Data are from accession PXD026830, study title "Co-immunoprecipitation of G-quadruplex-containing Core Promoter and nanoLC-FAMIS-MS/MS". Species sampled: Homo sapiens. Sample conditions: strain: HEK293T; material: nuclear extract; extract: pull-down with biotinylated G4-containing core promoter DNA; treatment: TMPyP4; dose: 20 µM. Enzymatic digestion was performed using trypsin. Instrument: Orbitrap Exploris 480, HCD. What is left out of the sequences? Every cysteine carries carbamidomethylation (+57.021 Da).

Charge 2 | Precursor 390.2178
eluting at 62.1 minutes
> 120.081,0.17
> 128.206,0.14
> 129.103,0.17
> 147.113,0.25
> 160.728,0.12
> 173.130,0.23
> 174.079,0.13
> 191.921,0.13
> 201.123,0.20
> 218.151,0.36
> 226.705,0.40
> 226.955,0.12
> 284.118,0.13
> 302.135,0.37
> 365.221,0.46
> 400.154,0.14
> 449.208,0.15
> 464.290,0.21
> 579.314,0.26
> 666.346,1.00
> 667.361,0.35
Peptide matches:
1. ISDVFAK - 99%
Share of listed intensity explained: 70%
Cleavages seen: 6 of 6
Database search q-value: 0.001
Measured neutral mass: 778.421 Da
Order not shown by the fragments: none
Peak labels: y1 (147.113); y2 (218.151); y3 (365.221); y4 (464.290); y5 (579.314); y6 (666.346); b2 (201.123); y1-H2O (129.103); a2 (173.130); int SDV (302.135); int SDVF (449.208); imm(F) (120.081)